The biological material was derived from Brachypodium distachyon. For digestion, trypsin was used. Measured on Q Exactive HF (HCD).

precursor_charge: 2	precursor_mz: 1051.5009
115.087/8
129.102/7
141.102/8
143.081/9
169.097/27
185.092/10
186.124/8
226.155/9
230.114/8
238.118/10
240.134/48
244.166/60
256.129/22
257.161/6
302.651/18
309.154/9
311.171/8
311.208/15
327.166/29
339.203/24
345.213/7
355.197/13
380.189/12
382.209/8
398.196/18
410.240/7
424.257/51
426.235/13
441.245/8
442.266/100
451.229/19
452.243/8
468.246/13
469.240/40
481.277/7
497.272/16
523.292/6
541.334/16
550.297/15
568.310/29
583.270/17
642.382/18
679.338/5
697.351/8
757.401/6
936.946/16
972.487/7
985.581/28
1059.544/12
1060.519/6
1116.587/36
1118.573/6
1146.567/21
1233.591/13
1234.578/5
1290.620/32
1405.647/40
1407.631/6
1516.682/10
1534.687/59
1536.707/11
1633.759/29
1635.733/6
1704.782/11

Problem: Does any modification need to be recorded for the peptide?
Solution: None to report.

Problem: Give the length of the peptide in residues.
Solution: Residues: 22.

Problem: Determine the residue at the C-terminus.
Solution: That is lysine (K).

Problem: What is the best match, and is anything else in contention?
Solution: AASPAAVEDGSSSNTDTVPTPK (very high)

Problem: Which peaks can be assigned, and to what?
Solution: a2 (115.087); y1-H2O (129.102); int PA-CO (141.102); b2 (143.081); int PA (169.097); int SP (185.092); y2-H2O (226.155); b3 (230.114); int ASP-H2O (238.118); int PAA (240.134); y2 (244.166); int ASP (256.129); b4-H2O (309.154); b4 (327.166); int PAAV (339.203); y3 (345.213); b5-H2O (380.189); y4-H2O (424.257); a6 (441.245); y4 (442.266); b6-H2O (451.229); int PAAVE (468.246); b6 (469.240); y5 (541.334); b7-H2O (550.297); b7 (568.310); int PAAVED (583.270); y6 (642.382); b8-H2O (679.338); b8 (697.351); y7 (757.401); y19++ (936.946); y10 (1059.544); y11 (1146.567); y12 (1233.591); y13 (1290.620); y14 (1405.647); y15-H2O (1516.682); y15 (1534.687); y16 (1633.759); y17 (1704.782)

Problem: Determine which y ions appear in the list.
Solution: y2, y3, y4, y5, y6, y7, y10, y11, y12, y13, y14, y15, y16, y17 and y19.

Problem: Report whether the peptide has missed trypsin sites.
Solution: Zero missed sites.